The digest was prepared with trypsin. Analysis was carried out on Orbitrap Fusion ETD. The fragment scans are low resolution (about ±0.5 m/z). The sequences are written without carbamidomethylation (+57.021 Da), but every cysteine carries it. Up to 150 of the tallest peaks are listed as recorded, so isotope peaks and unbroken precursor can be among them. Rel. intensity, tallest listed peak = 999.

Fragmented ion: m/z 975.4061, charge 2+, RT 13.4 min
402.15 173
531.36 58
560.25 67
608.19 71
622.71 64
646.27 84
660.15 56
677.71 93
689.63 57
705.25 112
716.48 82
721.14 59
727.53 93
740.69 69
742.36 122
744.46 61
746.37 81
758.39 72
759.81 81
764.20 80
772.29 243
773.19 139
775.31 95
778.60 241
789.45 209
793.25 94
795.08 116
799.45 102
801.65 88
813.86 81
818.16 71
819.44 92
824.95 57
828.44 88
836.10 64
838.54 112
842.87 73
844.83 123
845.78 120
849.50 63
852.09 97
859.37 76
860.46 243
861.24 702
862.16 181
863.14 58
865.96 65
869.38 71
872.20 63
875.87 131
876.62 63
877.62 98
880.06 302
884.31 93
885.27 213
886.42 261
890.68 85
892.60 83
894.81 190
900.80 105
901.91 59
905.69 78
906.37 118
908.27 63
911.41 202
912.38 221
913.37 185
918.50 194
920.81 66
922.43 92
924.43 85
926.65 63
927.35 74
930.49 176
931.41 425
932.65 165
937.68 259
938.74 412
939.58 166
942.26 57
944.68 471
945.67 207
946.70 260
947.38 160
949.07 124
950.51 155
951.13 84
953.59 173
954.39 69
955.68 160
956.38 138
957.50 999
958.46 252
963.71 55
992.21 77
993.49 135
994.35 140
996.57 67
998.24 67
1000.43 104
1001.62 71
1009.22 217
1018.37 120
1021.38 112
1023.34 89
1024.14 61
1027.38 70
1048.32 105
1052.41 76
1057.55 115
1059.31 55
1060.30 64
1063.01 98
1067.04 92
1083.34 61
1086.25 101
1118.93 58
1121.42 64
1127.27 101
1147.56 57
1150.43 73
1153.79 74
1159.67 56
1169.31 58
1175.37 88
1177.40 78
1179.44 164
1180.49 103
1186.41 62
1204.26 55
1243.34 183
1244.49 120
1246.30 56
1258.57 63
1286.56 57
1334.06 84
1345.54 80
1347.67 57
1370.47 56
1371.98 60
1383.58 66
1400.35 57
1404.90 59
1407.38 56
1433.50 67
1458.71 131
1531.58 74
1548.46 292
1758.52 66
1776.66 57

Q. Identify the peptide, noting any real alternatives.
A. FNTESQGCNHEEDAGVR (0.99)

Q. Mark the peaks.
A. 402.15: y4, 646.27: y6, 775.31: y7, 912.38: y8, 1186.41: y10, 1243.34: y11, 1458.71: y13, 844.83: y15²⁺, 764.20: b7, 924.43: b8, 1175.37: b10, 1433.50: b12, 1548.46: b13, 1169.31: y10-NH3, 746.37: b7-H2O, 1021.38: b9-NH3, 1531.58: b13-NH3, 1758.52: b16-NH3, 1244.49: y11 M+1

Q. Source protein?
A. Lysyl oxidase homolog 2 (Loxl2, P58022), residues 410 to 426.

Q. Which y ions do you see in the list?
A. y4, y6, y7, y8, y10, y11, y13 and y15.

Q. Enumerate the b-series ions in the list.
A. b7, b8, b10, b12 and b13.